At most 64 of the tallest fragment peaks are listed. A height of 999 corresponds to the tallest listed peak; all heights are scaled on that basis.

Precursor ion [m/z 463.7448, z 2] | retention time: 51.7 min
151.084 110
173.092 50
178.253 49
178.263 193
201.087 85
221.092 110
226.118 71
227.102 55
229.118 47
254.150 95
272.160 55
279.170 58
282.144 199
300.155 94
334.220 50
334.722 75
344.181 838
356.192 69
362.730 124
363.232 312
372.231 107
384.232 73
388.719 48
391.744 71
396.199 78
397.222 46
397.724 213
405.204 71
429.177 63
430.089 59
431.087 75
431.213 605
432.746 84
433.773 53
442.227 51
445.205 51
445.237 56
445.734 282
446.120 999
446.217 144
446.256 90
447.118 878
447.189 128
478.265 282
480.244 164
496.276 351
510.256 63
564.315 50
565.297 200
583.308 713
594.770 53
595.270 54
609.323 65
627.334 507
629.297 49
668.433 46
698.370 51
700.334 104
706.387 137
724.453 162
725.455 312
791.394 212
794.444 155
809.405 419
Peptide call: EVAPVSPEV [0.99]
Modifications: none; Protein match: Microtubule-associated protein 1B (MAP1B, P46821); Residues: 1293-1301; Precursor neutral mass: 925.475 Da; Order not fixed by the main ion series: E1-V2, P4-V5, P7-E8
Ion assignments:
PE internal 227.102
b2 229.118
a3 272.160
b3-H2O 282.144
b3 300.155
y3 344.181
y4 431.213
b5-H2O 478.265
b5 496.276
PVSPE internal 510.256
b6-H2O 565.297
b6 583.308
y6-H2O 609.323
y6 627.334
y7 698.370
b8-H2O 791.394
b8 809.405

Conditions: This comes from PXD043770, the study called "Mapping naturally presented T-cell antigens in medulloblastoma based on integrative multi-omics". Sample from Homo sapiens. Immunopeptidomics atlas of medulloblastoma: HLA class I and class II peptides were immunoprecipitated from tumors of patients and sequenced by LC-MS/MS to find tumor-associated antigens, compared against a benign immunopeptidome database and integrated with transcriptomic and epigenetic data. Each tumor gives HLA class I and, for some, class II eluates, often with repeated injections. Conditions of this sample: material: brain tumor tissue; clinical group: medulloblastoma; extract: HLA class I immunoprecipitation (W6/32). The peptides were analyzed without enzymatic digestion. Instrument: Orbitrap Fusion Lumos (fragmentation by CID).